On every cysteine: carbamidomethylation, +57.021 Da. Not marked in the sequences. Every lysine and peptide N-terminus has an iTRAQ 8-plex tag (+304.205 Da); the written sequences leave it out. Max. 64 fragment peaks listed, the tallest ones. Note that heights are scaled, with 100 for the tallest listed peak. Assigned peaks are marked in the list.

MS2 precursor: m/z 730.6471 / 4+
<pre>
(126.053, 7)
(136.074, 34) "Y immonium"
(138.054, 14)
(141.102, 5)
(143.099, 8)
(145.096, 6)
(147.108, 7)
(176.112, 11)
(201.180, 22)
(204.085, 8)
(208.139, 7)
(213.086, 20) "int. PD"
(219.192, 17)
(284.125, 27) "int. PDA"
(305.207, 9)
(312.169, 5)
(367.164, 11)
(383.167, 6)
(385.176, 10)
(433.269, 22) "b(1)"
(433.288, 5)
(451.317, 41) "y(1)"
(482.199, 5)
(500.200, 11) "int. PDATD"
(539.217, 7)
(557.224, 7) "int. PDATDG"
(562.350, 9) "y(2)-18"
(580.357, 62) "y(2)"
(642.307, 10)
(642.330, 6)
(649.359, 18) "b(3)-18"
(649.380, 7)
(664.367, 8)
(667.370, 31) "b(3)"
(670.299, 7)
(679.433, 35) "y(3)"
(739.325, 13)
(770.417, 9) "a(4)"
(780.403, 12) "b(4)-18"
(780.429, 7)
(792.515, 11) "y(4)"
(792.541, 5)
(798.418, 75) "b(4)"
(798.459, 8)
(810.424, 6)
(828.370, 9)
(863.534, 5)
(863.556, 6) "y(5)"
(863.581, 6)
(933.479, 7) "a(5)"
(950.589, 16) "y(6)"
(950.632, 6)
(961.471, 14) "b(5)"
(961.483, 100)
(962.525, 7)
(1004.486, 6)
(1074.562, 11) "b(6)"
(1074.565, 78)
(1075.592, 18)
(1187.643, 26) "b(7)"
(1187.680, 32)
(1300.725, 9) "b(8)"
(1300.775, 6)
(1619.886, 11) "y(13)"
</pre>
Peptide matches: {"QFSMYLLLPDATDGLSALVEK": "99%"}
Mods: only the fixed ones; Theoretical neutral mass: 2918.5925 Da; Error: -11.3 ppm; Explained intensity: 50%; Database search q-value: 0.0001; Order not shown by the fragments: F2-S3, P9-L15

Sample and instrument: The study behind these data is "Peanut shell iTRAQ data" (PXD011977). The biological material was derived from Arachis hypogaea. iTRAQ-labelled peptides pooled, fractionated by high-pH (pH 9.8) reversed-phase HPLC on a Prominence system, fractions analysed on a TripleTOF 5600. Experimental condition: run type: fraction series; material: shell; extract: high-pH reversed-phase peptide fraction; itraq channels: mixed treatment conditions. Peptides were produced with trypsin as the protease. The experiment used TripleTOF 5600 as its mass spectrometer.